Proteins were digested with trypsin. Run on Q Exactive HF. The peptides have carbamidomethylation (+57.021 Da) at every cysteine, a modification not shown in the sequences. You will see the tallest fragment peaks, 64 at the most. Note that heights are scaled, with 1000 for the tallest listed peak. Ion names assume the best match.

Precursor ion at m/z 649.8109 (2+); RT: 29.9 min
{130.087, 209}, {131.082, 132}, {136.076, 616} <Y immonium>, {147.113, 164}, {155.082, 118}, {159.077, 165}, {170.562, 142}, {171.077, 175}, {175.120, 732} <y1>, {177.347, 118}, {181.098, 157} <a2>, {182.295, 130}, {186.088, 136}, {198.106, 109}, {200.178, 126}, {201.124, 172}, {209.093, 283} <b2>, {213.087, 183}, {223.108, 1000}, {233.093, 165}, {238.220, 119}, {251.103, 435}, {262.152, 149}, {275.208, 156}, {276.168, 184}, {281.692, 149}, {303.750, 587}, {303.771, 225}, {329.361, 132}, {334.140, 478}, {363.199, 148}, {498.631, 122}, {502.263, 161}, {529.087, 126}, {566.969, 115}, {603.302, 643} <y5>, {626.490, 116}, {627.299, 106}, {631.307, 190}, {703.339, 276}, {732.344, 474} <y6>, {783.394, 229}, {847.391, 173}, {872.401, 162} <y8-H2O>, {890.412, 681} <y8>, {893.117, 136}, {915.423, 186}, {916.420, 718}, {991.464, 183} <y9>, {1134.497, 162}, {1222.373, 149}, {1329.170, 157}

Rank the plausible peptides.
(-17.03)-QPVTGTEGAHYR
Match probability: 99%

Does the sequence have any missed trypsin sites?
No missed cleavages.

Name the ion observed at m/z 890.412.
At m/z 890.412: y8, corresponding to the last 8 residues (GTEGAHYR), charge 1+.

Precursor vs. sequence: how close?
The m/z should be 649.8098 in theory, so the error is +1.6 ppm.